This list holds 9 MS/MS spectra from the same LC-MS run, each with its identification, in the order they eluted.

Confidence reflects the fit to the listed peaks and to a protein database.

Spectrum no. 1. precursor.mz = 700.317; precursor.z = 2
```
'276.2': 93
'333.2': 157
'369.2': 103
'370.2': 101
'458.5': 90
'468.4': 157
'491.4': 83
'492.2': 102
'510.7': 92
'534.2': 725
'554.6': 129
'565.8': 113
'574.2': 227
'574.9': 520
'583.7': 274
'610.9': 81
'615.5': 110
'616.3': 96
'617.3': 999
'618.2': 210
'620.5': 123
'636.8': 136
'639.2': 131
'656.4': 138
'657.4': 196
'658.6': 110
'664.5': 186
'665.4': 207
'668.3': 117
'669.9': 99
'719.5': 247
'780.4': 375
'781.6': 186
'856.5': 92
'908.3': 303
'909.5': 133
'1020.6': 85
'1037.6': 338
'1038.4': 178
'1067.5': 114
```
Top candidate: AYQEQVM[Oxidation]SNSAR
Confidence: 0.99
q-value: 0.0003
Assigned peaks: y3 333.2, y5 534.2, y7 780.4, y8 908.3, y9 1037.6, y10++ 583.7, b4 492.2, b5 620.5, b6 719.5, b9 1067.5, y9-NH3 1020.6, y8 isotope 909.5, y9 isotope 1038.4

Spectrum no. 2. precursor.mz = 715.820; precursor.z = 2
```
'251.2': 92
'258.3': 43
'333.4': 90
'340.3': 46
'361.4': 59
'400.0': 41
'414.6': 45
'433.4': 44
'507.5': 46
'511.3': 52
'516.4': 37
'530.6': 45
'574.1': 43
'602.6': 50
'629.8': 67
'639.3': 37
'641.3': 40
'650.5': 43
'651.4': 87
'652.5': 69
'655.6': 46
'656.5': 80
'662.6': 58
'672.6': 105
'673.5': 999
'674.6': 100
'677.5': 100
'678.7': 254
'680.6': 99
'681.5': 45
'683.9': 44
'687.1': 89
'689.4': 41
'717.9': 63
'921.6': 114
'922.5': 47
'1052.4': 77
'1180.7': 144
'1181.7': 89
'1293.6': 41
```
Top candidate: HLQMDETQDASR
Confidence: 0.90
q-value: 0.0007
Assigned peaks: y3 333.4, y6 677.5, y8 921.6, y9 1052.4, y10 1180.7, y11 1293.6, b2 251.2, b3-H2O 361.4, y8 isotope 922.5, y10 isotope 1181.7

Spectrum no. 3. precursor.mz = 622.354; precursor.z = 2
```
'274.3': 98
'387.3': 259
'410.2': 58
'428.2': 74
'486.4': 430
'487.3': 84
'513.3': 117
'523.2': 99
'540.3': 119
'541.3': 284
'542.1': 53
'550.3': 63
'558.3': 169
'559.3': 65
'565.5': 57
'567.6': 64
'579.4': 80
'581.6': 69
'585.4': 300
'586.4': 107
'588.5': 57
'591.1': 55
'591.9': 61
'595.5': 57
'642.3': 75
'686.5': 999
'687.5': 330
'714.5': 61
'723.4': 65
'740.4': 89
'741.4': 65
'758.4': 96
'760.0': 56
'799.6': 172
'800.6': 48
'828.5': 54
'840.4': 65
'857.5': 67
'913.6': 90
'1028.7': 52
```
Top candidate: GSADNITVVIVR
Confidence: 0.99
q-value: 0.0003
Assigned peaks: y2 274.3, y3 387.3, y4 486.4, y5 585.4, y6 686.5, y7 799.6, y8 913.6, y9 1028.7, b6 558.3, b8 758.4, b9 857.5, b5-NH3 428.2, b6-H2O 540.3, b6-NH3 541.3, b7-NH3 642.3, b8-H2O 740.4, b9-NH3 840.4, y4 isotope 487.3, b6-NH3 isotope 542.1, b6 isotope 559.3, y5 isotope 586.4, y6 isotope 687.5, y7 isotope 800.6

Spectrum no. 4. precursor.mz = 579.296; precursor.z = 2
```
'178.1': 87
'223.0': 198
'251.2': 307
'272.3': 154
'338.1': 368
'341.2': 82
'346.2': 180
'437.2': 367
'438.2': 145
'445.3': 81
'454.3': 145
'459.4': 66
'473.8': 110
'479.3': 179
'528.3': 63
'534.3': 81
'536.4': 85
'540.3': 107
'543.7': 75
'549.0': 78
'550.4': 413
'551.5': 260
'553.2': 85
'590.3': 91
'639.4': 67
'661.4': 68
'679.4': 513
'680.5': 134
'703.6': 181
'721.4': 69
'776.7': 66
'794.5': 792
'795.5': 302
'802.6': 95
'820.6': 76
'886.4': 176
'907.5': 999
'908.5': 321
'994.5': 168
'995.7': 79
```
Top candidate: YSLDEIVYR
Confidence: 0.99
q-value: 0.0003
Assigned peaks: y2 338.1, y3 437.2, y4 550.4, y5 679.4, y6 794.5, y7 907.5, y7++ 454.3, y8 994.5, b2 251.2, b4 479.3, b6 721.4, b7 820.6, y5-H2O 661.4, y7-H2O++ 445.3, b3-H2O 346.2, b5-H2O 590.3, y3 isotope 438.2, y5 isotope 680.5, y6 isotope 795.5, y7 isotope 908.5, y8 isotope 995.7

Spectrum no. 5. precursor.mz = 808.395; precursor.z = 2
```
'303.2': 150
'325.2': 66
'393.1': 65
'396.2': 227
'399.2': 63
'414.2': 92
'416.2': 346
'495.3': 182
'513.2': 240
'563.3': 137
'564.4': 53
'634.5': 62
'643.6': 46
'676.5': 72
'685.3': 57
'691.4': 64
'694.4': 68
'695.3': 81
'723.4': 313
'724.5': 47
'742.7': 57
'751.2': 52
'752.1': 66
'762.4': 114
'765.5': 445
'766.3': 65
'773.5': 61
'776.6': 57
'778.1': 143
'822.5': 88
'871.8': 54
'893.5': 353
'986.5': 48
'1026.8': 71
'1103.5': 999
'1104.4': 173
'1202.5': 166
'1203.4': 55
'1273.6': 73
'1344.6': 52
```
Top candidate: SLAAAVPLAVDGESSDN
Confidence: 0.90
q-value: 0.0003
Assigned peaks: y8 822.5, y11 1103.5, y12 1202.5, y13 1273.6, y14 1344.6, b5 414.2, b6 513.2, b10 893.5, b4-H2O 325.2, b5-H2O 396.2, b6-H2O 495.3, b9-H2O 776.6, b8 or y7 723.4, y11 isotope 1104.4, y12 isotope 1203.4

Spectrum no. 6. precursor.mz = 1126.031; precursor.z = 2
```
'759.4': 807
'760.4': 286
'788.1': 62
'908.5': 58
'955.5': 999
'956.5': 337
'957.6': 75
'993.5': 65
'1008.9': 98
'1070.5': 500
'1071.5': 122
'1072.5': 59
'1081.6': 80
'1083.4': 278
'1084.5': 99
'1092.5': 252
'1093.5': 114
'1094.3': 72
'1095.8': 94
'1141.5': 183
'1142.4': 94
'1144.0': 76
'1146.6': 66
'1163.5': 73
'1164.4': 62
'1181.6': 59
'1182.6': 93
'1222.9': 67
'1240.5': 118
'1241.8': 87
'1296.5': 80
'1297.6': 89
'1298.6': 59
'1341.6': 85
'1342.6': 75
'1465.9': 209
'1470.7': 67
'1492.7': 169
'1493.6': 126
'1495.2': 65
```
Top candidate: DQDIYFQTVADPVPETEQR
Confidence: 0.90
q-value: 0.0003
Assigned peaks: y6 759.4, y8 955.5, y9 1070.5, y10 1141.5, y11 1240.5, y12 1341.6, b10 1181.6, b11 1296.5, b13 1492.7, b8-H2O 993.5, b9-H2O 1092.5, b10-H2O 1163.5, y6 isotope 760.4, y8 isotope 956.5, y9 isotope 1071.5, y10 isotope 1142.4, y12 isotope 1342.6, b13 isotope 1493.6

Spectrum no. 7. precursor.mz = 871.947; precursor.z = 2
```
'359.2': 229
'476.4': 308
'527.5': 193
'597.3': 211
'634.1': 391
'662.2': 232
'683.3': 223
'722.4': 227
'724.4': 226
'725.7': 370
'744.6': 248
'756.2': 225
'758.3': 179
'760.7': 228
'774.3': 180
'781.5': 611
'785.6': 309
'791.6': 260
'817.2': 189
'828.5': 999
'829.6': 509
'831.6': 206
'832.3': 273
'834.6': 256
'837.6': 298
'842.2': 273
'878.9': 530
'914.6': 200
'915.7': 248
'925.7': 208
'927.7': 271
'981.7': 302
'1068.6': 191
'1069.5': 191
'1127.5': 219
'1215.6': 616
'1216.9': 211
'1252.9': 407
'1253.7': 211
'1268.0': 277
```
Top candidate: AITEIFSEAGFTDITK
Confidence: 0.90
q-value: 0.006
Assigned peaks: y4 476.4, y6 724.4, y7 781.5, y9 981.7, y10 1068.6, y11 1215.6, y8-H2O 834.6, b7-H2O 744.6

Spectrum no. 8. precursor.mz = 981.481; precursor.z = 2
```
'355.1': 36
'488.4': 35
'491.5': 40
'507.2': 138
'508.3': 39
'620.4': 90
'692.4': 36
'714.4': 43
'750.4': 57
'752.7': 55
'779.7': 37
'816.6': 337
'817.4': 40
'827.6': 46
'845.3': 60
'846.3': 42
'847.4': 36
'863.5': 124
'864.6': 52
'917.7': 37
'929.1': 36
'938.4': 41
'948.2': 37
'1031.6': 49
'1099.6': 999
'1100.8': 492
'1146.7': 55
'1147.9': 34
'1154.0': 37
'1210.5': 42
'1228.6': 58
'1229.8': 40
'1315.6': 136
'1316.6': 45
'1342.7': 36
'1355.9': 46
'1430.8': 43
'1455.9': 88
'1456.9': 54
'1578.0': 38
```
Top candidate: GVIDFDSEPWPVISDSAK
Confidence: 0.90
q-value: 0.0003
Assigned peaks: y5 507.2, y6 620.4, y8 816.6, y10 1099.6, y11 1228.6, y12 1315.6, y13 1430.8, b8 863.5, b10 1146.7, b12 1342.7, b13 1455.9, b8-H2O 845.3, y5 isotope 508.3, y8 isotope 817.4, b8-H2O isotope 846.3, b8 isotope 864.6, y11 isotope 1229.8, y12 isotope 1316.6, b13 isotope 1456.9

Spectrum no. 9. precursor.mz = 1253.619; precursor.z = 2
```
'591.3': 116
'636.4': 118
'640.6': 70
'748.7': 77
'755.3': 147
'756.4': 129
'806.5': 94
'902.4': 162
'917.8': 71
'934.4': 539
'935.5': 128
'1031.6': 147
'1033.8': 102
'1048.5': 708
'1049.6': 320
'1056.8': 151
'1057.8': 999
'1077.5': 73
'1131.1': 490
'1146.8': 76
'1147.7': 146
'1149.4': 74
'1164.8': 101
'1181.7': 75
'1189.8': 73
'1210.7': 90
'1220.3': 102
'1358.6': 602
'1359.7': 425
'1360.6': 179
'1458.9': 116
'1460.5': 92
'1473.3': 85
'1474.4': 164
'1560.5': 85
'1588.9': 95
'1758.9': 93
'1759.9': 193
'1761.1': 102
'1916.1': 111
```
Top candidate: FVFPGSLGLDDPNVNPFVTDEAR
Confidence: 0.90
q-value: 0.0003
Assigned peaks: y5 591.3, y8 934.4, y9 1048.5, y10 1147.7, y12 1358.6, y14 1588.9, y16 1758.9, b7 748.7, b10 1033.8, b14 1458.9, b18 1916.1, y9-NH3 1031.6, y8 isotope 935.5, y9 isotope 1049.6

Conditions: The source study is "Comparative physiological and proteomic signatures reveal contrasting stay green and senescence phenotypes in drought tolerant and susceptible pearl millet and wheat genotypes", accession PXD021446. Species in the dataset: Triticum aestivum and [Pennisetum] glaucum subsp. monodii. Comparative physiological and proteomic study of drought stress responses in drought-tolerant and susceptible genotypes of pearl millet (843-22B, ICTP8203) and wheat (White Fife, TRI 5630). Roots, leaves and seeds were collected from well-watered control and drought-stressed plants with four biological replicates per condition to define stay-green and senescence proteome signatures. Recorded for this sample: extract: total protein, SDS-PAGE pre-fractionated, in-gel tryptic digest. The proteins were cleaved with trypsin. Acquired on LTQ Orbitrap Elite with CID. Fragments were measured at unit resolution, so match them within 0.5 m/z.